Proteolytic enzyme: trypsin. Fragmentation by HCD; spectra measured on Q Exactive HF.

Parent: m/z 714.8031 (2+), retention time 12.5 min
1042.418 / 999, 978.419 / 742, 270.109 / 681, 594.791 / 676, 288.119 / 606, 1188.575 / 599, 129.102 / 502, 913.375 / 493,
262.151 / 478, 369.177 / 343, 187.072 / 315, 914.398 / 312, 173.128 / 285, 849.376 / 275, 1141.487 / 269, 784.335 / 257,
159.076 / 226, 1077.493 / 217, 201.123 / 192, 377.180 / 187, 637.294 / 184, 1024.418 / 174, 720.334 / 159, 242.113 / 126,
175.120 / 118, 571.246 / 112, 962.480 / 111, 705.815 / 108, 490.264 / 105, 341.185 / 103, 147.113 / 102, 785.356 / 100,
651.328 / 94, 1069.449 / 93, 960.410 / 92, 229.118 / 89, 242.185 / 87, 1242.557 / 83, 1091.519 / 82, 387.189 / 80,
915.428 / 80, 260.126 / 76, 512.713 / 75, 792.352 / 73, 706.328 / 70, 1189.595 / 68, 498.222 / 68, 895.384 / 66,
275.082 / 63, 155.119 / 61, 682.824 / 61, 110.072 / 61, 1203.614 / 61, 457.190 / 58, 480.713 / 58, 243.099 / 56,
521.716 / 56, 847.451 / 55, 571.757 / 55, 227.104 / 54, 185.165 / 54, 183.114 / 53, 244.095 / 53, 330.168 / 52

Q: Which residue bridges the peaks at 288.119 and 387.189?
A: gap=99.070; residue=valine (V); residue mass=99.068

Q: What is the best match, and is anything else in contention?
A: DATVEEM[Oxidation]M[Oxidation]LDSR
Confidence in the match: 0.99

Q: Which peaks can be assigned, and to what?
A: a2 = 159.076 | int TV-CO = 173.128 | y1 = 175.120 | int TV-H2O = 183.114 | b2 = 187.072 | int TV = 201.123 | int VE = 229.118 | a3 = 260.126 | y2 = 262.151 | b3-H2O = 270.109 | b3 = 288.119 | int TVE = 330.168 | b4-H2O = 369.177 | y3 = 377.180 | b4 = 387.189 | y7(2+) = 457.190 | y4 = 490.264 | b5-H2O = 498.222 | y8-H2O(2+) = 512.713 | y8(2+) = 521.716 | y9(2+) = 571.246 | y5 = 637.294 | y6-CH4SO = 720.334 | y6 = 784.335 | y7-CH4SO = 849.376 | y7 = 913.375 | y8-CH4SO = 978.419 | y8-H2O = 1024.418 | y8 = 1042.418 | y9-CH4SO = 1077.493 | y9 = 1141.487
Probably co-isolated: KLPEDTELTAGQK (2+, m/z 715.38): y1 = 147.113 | b2 = 242.185 | y8 = 847.451 | y9 = 962.480 | y10 = 1091.519 | y11 = 1188.575